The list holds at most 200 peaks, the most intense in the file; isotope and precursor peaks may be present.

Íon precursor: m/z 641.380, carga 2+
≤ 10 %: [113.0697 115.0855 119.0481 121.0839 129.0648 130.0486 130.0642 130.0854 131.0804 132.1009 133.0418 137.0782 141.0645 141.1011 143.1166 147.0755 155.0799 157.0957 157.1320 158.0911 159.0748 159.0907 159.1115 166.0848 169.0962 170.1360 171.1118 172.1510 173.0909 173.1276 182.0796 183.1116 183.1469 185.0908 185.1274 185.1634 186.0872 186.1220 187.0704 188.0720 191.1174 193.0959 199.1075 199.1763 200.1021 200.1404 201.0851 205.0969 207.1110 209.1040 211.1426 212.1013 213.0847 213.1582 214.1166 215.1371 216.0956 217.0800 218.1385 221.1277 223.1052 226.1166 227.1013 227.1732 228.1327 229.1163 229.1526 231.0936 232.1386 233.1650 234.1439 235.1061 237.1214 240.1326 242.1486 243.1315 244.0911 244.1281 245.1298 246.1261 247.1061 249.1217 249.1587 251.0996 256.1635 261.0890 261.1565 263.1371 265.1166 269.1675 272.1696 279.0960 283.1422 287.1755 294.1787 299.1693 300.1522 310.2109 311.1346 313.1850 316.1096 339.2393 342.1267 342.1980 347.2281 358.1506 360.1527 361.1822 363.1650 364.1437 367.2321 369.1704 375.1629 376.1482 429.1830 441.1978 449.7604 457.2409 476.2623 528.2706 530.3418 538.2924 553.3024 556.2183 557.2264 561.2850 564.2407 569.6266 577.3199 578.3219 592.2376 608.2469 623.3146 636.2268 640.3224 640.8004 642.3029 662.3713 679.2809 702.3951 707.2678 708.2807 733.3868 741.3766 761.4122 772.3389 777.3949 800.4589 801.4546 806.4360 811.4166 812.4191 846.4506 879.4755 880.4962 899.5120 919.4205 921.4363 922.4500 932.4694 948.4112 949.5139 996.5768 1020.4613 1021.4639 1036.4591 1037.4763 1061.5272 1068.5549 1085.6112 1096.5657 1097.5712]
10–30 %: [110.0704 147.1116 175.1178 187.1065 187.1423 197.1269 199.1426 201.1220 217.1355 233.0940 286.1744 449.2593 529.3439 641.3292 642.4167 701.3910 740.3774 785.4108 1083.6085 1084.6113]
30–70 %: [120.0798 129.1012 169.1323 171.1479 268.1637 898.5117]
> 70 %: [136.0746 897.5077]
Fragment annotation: 158.0911 y1-NH3; 171.1479 a2; 172.1510 a2 isotope; 175.1178 y1; 199.1426 b2; 232.1386 y2; 244.0911 GDA internal; 268.1637 b3-H2O; 269.1675 b3-H2O isotope; 286.1744 b3; 287.1755 b3 isotope; 300.1522 DAL internal; 367.2321 b4-H2O; 449.2593 y9++; 449.7604 y9++ isotope; 529.3439 y5; 701.3910 y7; 702.3951 y7 isotope; 800.4589 y8; 806.4360 b9-H2O; 897.5077 y9; 898.5117 y9 isotope; 899.5120 y9 2nd isotope; 996.5768 y10; 1083.6085 y11; 1084.6113 y11 isotope; 1085.6112 y11 2nd isotope
Top candidate: VVSVPVGDALIGR
Estimated probability: 0.99
Modifications: none
Theoretical neutral mass: 1280.7452 Da
Explained intensity: 33%
Backbone bonds with an ion: 8 of 12
Neutral mass: 1280.745 Da
Residues whose order the peaks leave open: G7-D8, A9-I11

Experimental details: The sample: organism: human gut metagenome; material: feces (ex vivo cultured gut microbiota). Protease: trypsin. Instrument = Orbitrap Exploris 480; fragmentation = HCD.